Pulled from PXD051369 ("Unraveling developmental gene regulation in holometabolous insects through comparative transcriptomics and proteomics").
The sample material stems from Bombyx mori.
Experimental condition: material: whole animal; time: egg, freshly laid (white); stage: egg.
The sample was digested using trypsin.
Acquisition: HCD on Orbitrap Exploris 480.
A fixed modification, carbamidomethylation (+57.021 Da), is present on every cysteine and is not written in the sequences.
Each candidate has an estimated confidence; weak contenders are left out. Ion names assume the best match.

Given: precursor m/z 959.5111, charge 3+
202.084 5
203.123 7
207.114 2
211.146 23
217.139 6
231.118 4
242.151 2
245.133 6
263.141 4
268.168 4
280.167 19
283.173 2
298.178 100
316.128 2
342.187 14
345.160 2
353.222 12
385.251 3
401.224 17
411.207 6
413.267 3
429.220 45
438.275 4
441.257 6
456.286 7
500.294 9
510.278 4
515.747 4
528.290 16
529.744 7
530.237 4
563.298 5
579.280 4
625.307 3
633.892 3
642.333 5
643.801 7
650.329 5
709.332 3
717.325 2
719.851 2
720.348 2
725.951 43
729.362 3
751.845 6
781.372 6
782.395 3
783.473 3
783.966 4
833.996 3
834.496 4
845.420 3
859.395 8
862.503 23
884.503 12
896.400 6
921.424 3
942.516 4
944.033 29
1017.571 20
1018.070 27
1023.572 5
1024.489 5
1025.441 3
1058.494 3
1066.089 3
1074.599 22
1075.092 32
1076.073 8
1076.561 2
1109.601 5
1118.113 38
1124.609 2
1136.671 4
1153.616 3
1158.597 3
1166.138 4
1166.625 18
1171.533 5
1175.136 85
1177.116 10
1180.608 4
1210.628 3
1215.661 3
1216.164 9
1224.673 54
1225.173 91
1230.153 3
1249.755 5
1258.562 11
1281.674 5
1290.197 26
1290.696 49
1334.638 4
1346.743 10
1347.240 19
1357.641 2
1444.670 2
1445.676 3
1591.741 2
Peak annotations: 884.503 y8 | 633.892 y11^2 +LLR | 725.951 y13^2 +AI | 783.473 y14^2 +D | 833.996 y15^2 +T | 862.503 y16^2 +G | 944.033 y17^2 +Y | 1017.571 y18^2 +F | 1074.599 y19^2 +N | 1118.113 y20^2 +S | 1175.136 y21^2 +N | 1224.673 y22^2 +V | 1290.197 y23^2 +M | 1346.743 y24^2 +L | 298.178 b3 +SPL | 429.220 b4 +M | 528.290 b5 +V | 642.333 b6 +N | 729.362 b7 +S | 1023.572 y9-NH3 | 1136.671 y10-NH3 | 1249.755 y11-NH3 | 1066.089 y19-NH3^2 | 1109.601 y20-NH3^2 | 1166.138 y21-H2O^2 | 1166.625 y21-NH3^2 | 1215.661 y22-H2O^2 | 1216.164 y22-NH3^2 | 1281.674 y23-NH3^2 | 280.167 b3-H2O | 411.207 b4-H2O | 510.278 b5-H2O | 625.307 b6-NH3 | 401.224 a4 | 500.294 a5 | 202.084 int NS | 203.123 int MV-CO | 211.146 int PL | 217.139 int LM-CO | 231.118 int MV | 242.151 int QI | 245.133 int LM | 316.128 int NSN | 342.187 int PLM | 345.160 int MVN | 441.257 int PLMV | 834.496 y15^2 M+1 | 1018.070 y18^2 M+1 | 1075.092 y19^2 M+1 | 1225.173 y22^2 M+1 | 1290.696 y23^2 M+1 | 1347.240 y24^2 M+1
Proposed sequence: SPLMVNSNFYGTDAILLRPTQIQAAR
Posterior probability: 0.99
Mods: none
Molecular formula: C127H206N36O38S
Calculated monoisotopic mass: 2875.5014 Da
Precursor mass error: +3.5 ppm
Matched intensity: 82%
Backbone bonds with an ion: 14 of 25
Source protein: carnitine O-palmitoyltransferase (101737109, A0A8R2AIX3)
Organism: Bombyx mori
Precursor neutral mass: 2875.511 Da